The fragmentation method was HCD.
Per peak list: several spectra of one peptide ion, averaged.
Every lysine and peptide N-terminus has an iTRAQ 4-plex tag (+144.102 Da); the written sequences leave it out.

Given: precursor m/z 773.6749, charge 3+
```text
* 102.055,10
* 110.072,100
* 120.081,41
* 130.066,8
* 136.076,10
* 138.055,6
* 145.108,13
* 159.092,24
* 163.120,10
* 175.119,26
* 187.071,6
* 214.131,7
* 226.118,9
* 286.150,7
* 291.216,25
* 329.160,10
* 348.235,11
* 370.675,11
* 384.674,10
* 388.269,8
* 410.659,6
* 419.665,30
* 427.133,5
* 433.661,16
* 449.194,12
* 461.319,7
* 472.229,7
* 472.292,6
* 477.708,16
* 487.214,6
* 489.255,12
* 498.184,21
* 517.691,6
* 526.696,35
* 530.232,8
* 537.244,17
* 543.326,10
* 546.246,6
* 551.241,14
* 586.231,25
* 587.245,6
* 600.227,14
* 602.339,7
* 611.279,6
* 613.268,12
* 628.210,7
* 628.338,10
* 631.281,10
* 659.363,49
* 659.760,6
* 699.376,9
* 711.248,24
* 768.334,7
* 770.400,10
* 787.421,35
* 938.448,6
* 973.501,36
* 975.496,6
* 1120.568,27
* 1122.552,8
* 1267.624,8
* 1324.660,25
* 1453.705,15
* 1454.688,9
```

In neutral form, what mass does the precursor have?
2318.003 Da, which is the difference m/z − 1.00728 multiplied by 3.

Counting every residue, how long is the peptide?
17 amino acid residues.

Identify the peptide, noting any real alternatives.
S(+79.97)DSNTHEGFFWQGLWQR
Certainty: 98%
Alternative assignments: none close

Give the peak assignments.
- y1, 175.119
- y3, 489.255
- y4, 602.339
- y5, 659.363
- y6, 787.421
- y7, 973.501
- y8, 1120.568
- y10, 1324.660
- y11, 1453.705
- b2, 427.133
- b4, 628.210
- b6++, 433.661
- b7++, 498.184
- b8++, 526.696
- b9++, 600.227
- y2-NH3, 286.150
- y3-NH3, 472.229
- y6-NH3, 770.400
- b2-H3PO4, 329.160
- b4-H3PO4, 530.232
- b5-H3PO4, 631.281
- b5-H2O, 711.248
- b6-H3PO4, 768.334
- b6-H3PO4++, 384.674
- b7-H3PO4++, 449.194
- b8-H3PO4++, 477.708
- b8-H2O++, 517.691
- b9-H3PO4++, 551.241
- EG internal, 187.071
- E immonium, 102.055
- H immonium, 110.072
- F immonium, 120.081
- W immonium, 159.092
- cleaved tag, 145.108
- y11 13C, 1454.688

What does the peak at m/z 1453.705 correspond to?
The peak at m/z 1453.705 is y11: the last 11 residues (EGFFWQGLWQR), charge 1+.